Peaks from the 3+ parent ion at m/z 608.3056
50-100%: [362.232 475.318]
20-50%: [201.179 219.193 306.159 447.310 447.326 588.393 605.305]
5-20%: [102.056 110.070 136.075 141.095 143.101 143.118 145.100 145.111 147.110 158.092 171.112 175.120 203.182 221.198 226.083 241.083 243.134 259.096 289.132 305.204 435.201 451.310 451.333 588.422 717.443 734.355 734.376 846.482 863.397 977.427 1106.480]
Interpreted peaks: immonium E (102.056); int GL-CO (143.118); y1-NH3 (158.092); int GL (171.112); y1 (175.120); int IE (243.134); y2-NH3 (289.132); y2 (306.159); b1 (362.232); y3 (435.201); a2 (447.326); b2 (475.318); b3 (588.393); y5 (605.305); b4 (717.443); y6 (734.355); b5 (846.482); y7 (863.397); y8 (977.427); y9 (1106.480)
Leading candidate: [iTRAQ8plex]-GIIEENEEGLEMR
P(correct): 99%
PTMs: an iTRAQ 8-plex tag on the N-terminus
Formula: C69[13C]7H127N20[15N]O28S
Bonds covered: 11 of 12
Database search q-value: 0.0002
Protein: Glycosyltransferase (Ahy_A02g009525, A0A445EHA2)
Organism: Arachis hypogaea
Order not shown by the fragments: G9-L10

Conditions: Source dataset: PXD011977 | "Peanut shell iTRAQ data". In terms of species, the sample is from Arachis hypogaea. Conditions of this sample: run type: fraction series; material: shell; extract: high-pH reversed-phase peptide fraction; itraq channels: mixed treatment conditions. Peptides were produced with trypsin as the protease. The peptides were measured on TripleTOF 5600.